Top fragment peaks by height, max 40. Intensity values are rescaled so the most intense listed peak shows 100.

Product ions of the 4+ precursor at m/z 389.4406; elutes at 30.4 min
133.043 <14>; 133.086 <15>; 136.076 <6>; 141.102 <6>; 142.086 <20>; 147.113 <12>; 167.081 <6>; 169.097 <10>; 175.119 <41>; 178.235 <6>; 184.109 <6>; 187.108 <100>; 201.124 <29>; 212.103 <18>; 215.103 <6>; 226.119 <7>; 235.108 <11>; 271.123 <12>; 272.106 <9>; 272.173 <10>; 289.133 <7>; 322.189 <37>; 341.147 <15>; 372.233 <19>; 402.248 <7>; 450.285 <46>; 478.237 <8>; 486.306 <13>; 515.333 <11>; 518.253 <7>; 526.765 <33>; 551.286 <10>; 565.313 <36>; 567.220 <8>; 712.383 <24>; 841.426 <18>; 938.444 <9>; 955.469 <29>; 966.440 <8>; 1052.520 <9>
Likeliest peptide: DVC(+57.02)KPNEFDKFR (almost certain, 99%)
Mods: carbamidomethylation on C3 | Calculated monoisotopic mass: 1553.7297 Da | Mass error: +2.3 ppm | Bond coverage: 9 of 11 | Protein: Protein Shroom2 (Shroom2, A2ALU4) | Residues: 1343-1354 | Taxon: Mus musculus | Measured neutral mass: 1553.733 Da | Stretches of unproven order: D1-V2, C3-K4
Fragment annotation:
175.119	y1
322.189	y2
450.285	y3
565.313	y4
712.383	y5
841.426	y6
955.469	y7
478.237	y7^2+
1052.520	y8
526.765	y8^2+
215.103	b2
938.444	y7-17
518.253	y8-17^2+
187.108	a2
184.109	internal PN-28
212.103	internal PN
289.133	internal C(+57.02)K
341.147	internal PNE
133.043	imm C(cam)

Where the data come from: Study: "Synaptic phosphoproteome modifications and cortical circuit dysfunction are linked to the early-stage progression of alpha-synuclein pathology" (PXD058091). Sampled organism(s): Mus musculus. Digestion of the proteins employed trypsin. Instrument: Orbitrap Fusion Lumos, HCD.